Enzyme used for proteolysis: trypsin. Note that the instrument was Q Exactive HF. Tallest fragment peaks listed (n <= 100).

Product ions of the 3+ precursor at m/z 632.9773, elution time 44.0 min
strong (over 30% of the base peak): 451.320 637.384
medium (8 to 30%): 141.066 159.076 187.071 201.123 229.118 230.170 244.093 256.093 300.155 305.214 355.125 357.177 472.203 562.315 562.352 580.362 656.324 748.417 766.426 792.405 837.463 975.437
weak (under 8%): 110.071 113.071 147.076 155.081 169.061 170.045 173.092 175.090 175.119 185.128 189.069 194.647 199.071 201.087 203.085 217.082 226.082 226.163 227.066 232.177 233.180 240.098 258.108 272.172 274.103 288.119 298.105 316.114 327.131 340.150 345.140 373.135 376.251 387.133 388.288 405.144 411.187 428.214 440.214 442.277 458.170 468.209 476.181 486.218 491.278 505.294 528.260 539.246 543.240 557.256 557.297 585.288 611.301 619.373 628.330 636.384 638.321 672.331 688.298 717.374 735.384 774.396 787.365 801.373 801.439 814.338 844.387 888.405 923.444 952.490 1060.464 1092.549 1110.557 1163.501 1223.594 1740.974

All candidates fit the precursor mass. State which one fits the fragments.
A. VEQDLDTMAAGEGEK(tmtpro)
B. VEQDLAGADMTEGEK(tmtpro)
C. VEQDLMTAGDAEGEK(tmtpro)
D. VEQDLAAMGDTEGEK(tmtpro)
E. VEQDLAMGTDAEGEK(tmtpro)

(E)
Looking at matched b and y ions, we get 10 for A, 10 for B, 13 for C, 10 for D and 16 for E.

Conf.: very strong
Peak annotations: {"y(1)": 451.320, "y(1)^2": 226.163, "y(2)": 580.362, "y(3)": 637.384, "y(4)": 766.426, "y(5)": 837.463, "y(6)": 952.490, "y(8)": 1110.557, "b(2)": 229.118, "b(3)": 357.177, "b(4)": 472.203, "b(5)": 585.288, "b(6)": 656.324, "b(7)": 787.365, "b(8)": 844.387, "b(10)": 1060.464, "y(2)-H2O": 562.352, "y(3)-H2O": 619.373, "y(4)-H2O": 748.417, "y(8)-H2O": 1092.549, "y(9)-H2O": 1223.594, "b(3)-NH3": 340.150, "a(2)": 201.123, "a(6)": 628.330, "int GT-H2O": 141.066, "int GT": 159.076, "int AE-CO": 173.092, "int AM-CO": 175.090, "int LA": 185.128, "int DA": 187.071, "int MG": 189.069, "int TD-H2O": 199.071, "int AE": 201.087, "int AM": 203.085, "int TD": 217.082, "int EQ-H2O": 240.098, "int QD": 244.093, "int GTD-H2O": 256.093, "int EQ": 258.108, "int GTD": 274.103, "int TDA": 288.119, "int DAE-H2O": 298.105, "int DLA": 300.155, "int DAE": 316.114, "int GTDA": 345.140, "int EQD-H2O": 355.125, "int EQD": 373.135, "int MGTD": 405.144, "int QDLA": 428.214, "int EQDL": 486.218, "tag ion": 305.214}